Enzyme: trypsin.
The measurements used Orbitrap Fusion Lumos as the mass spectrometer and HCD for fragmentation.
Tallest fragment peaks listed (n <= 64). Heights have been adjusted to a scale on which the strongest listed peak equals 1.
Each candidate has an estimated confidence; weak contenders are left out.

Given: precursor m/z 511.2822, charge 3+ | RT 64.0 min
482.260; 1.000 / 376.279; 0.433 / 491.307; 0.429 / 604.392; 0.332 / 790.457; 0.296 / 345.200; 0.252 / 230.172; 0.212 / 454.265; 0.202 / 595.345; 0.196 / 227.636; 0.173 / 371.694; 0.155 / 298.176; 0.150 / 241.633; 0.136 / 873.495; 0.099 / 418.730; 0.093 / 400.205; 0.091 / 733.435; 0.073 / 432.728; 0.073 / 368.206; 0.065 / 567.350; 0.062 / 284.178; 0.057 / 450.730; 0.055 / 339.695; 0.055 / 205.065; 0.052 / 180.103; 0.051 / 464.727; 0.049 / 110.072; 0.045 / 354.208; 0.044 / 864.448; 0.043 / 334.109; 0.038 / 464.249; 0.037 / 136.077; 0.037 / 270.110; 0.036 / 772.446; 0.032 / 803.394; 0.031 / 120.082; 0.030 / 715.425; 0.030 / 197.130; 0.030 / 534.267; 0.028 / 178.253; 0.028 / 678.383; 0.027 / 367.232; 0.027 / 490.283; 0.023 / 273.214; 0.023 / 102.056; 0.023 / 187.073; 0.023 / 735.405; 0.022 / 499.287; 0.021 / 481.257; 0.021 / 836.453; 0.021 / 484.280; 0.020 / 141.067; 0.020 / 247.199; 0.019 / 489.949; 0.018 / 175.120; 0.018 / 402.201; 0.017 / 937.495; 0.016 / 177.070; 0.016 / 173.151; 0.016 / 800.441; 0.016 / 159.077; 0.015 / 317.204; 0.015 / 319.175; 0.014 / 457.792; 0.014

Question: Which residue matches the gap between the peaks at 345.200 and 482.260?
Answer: The separation is 137.060, consistent with histidine (H) at residue mass 137.059.

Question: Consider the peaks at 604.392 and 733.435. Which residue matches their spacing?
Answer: The spacing comes out at 129.043. That corresponds to glutamate (E), residue mass 129.043.

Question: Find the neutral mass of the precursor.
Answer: Computed: 1530.825 Da. Method: (m/z − 1.00728) × 3.

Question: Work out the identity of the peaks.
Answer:
102.06  Imm-E
110.07  Imm-H
159.08  GE-28 internal
177.07  M(+15.99)G-28 internal
187.07  GE internal
205.07  M(+15.99)G internal
230.17  whole tag
241.63  b_2(2+)
298.18  b_3(2+)
317.20  a_1
334.11  M(+15.99)GE internal
345.20  b_1
371.69  b_4(2+)
376.28  y_1
400.21  b_5(2+)
454.27  a_2
464.25  b_2-18
464.73  b_6(2+)
482.26  b_2
489.95  precursor-64(3+)
490.28  precursor-64(3+) M+1
491.31  y_2
567.35  a_3
595.35  b_3
604.39  y_3
678.38  b_4-64
715.43  y_4-18
733.44  y_4
735.41  b_5-64
772.45  y_5-18
790.46  y_5
864.45  b_6-64
873.50  y_6-64
937.50  y_6

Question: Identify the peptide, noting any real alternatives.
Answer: (+229.16)-DHLM(+15.99)GELDK(+229.16), 99%

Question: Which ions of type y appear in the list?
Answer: y1, y2, y3, y4, y5 and y6.